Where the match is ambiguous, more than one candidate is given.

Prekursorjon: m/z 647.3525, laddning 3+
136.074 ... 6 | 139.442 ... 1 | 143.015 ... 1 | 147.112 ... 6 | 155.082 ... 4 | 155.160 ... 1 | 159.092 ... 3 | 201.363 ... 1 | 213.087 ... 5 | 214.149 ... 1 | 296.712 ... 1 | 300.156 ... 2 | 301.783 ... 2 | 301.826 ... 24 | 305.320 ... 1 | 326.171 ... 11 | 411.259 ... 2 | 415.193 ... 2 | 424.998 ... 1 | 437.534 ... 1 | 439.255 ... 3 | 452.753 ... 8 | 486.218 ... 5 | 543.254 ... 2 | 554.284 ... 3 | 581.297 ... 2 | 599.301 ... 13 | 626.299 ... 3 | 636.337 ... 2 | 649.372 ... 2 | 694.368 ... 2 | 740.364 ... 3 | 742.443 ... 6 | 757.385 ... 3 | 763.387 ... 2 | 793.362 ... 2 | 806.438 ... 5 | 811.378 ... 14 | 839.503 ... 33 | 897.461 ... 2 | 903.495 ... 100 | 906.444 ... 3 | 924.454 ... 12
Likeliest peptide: LGEDALPDLIPGLM(ox)QTLK
Reliability: secure, 99%
PTMs: oxidation on M14
Chemical formula: C86H146N20O28S
Error: +1.1 ppm
Matched intensity: 59%
Backbone bonds with an ion: 8 of 17
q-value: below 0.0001
From protein: eIF-2-alpha kinase activator GCN1 (SMACR_07644, A0A8S8ZWV6)
Species: Sordaria macrospora
Neutral mass: 1939.036 Da
Peaks accounted for: 147.11 is y1, 155.08 is internal PG, 213.09 is internal PD, 300.16 is b3, 326.17 is internal LPD, 439.26 is internal LPDL, 486.22 is b5, 543.25 is internal PGLM(ox)Q, 599.30 is b6, 636.34 is y5, 742.44 is y7-CH4SO, 793.36 is b8-H2O, 806.44 is y7, 811.38 is b8, 903.50 is y8

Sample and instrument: The biological source of the sample is Sordaria macrospora. Digested with trypsin.